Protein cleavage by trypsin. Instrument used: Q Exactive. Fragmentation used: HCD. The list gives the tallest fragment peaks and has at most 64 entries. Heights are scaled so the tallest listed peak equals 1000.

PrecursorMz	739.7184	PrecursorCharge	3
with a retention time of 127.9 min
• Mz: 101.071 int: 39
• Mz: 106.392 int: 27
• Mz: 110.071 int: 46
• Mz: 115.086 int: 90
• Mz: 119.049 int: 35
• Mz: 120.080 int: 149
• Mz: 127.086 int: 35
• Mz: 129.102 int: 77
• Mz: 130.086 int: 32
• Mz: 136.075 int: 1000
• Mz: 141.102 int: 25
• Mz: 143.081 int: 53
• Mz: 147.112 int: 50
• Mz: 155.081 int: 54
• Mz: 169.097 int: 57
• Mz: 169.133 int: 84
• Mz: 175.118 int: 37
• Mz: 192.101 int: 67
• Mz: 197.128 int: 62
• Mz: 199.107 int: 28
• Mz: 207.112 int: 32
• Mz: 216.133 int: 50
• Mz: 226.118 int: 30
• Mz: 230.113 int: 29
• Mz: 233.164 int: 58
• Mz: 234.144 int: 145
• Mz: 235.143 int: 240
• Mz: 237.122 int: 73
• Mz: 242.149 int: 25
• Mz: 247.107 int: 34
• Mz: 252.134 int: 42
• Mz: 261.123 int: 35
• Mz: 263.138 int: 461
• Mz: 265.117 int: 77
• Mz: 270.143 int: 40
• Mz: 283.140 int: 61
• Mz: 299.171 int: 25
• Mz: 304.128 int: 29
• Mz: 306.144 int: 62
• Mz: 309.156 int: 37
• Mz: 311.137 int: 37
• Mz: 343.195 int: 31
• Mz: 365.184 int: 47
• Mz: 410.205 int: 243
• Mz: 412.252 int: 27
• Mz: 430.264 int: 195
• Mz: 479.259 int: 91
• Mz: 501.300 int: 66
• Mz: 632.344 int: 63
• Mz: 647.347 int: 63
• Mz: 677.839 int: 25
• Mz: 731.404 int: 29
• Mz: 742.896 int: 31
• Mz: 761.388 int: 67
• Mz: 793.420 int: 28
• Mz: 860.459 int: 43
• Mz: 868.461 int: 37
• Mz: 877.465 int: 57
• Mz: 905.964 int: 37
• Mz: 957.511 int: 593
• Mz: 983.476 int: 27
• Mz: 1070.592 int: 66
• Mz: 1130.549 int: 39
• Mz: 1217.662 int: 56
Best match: AAYTGPATLQLFDHVMAPVSK
Estimated confidence: 0.99
Modifications: none | Chemical formula: C101H157N25O29S | Error: +1.5 ppm | Intensity explained: 54% | Backbone bonds with an ion: 13 of 20 | Observed mass: 2216.133 Da | Order taken from the database: P6-T8, L9-L11, F12-D13, P18-V19
Ion assignments:
y1 +K	147.112
y2 +S	234.144
y4 +PV	430.264
y5 +A	501.300
y6 +M	632.344
y7 +V	731.404
y8 +H	868.461
y10 +FD	1130.549
y13++ +LQL	742.896
y16++ +PAT	877.465
y17++ +G	905.964
b2 +AA	143.081
b3 +Y	306.144
y1-H2O	129.102
y1-NH3	130.086
y2-H2O	216.133
y4-H2O	412.252
y5-H2O++	242.149
y12-NH3++	677.839
a2	115.086
internal-GP-CO	127.086
internal-PA-CO	141.102
internal-GP	155.081
internal-PA	169.097
internal-PV-CO	169.133
internal-PV	197.128
internal-GPA	226.118
internal-YT-CO	237.122
internal-YT-H2O	247.107
internal-PAT-H2O	252.134
internal-YT	265.117
internal-PAT	270.143
internal-TLQ	343.195
imm. Q	101.071
imm. H	110.071
imm. F	120.080
imm. Y	136.075